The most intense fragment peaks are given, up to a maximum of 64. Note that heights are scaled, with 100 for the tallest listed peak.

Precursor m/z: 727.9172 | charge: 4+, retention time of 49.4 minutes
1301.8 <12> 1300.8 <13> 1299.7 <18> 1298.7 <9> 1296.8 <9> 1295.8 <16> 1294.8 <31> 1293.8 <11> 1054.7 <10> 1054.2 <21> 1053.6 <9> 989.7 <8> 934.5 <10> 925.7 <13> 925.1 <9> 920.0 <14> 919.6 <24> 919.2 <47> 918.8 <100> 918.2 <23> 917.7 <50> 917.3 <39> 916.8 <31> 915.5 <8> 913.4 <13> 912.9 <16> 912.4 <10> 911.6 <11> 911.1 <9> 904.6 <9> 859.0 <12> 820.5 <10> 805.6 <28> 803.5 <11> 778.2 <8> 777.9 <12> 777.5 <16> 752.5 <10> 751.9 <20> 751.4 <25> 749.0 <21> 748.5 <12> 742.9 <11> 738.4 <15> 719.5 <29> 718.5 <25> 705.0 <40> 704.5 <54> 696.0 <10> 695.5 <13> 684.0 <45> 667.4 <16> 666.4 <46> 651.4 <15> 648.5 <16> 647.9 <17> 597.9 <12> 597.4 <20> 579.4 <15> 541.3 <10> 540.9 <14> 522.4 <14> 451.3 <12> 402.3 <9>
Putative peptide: [TMTpro]-SQK[TMTpro]QITIPSQEQEHSQK[TMTpro]
Confidence in the match: 0.99
Precursor mass error: +5.5 ppm | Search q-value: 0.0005 | Stretches of unproven order: S1-Q4, P8-E11, Q12-E13
Peak annotations: 451.3 is y1, 579.4 is y2, 666.4 is y3, 803.5 is y4, 402.3 is y4++, 751.4 is y10++, 540.9 is b4++, 597.4 is b5++, 1294.8 is b6, 647.9 is b6++, 704.5 is b7++, 925.1 is b11++, 1053.6 is b13++, 934.5 is b3-H2O, 667.4 is y3 iso1, 1295.8 is b6 iso1

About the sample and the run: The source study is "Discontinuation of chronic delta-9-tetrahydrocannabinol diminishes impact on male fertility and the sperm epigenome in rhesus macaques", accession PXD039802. The sample comes from Macaca mulatta. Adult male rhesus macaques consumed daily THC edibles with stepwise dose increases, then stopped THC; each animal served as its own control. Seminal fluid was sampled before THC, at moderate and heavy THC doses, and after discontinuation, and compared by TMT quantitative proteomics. Experimental condition: run type: fraction series; material: seminal fluid; mixed conditions: pre-THC, moderate THC, heavy THC and post-discontinuation samples plus pooled reference. enzyme=trypsin. Acquisition was done on Orbitrap Fusion. MS2 resolution: low (0.5 m/z tolerance).